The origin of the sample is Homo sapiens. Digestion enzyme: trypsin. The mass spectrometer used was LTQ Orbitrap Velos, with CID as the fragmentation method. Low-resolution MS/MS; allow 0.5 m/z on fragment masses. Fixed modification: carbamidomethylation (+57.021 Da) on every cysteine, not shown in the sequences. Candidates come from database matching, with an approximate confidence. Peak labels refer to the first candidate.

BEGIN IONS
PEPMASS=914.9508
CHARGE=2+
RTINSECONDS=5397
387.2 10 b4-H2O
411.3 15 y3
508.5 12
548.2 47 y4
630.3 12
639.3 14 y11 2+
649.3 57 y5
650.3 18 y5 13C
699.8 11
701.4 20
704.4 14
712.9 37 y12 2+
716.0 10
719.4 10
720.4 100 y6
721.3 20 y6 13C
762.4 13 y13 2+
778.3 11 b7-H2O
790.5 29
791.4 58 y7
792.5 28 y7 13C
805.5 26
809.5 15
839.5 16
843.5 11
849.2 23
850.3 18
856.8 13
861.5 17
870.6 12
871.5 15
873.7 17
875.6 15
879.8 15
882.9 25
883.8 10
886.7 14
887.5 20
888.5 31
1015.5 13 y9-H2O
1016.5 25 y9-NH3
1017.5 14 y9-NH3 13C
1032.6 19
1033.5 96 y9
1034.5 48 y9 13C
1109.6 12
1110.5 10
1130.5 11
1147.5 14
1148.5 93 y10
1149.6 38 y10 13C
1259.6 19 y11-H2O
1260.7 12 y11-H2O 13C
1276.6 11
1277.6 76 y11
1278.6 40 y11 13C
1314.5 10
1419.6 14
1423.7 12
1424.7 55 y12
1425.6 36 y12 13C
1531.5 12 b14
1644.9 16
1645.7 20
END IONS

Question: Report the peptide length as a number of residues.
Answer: 16 amino acid residues.

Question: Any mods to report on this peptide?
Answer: Yes, this peptide has a heavy SILAC label on R16.

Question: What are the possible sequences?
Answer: MSSVFEDQNAATHLIR[+10.0083]
Assignment confidence: 99%

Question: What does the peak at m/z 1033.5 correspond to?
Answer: For m/z 1033.5, the assignment is y9: the last 9 residues (QNAATHLIR), charge 1+.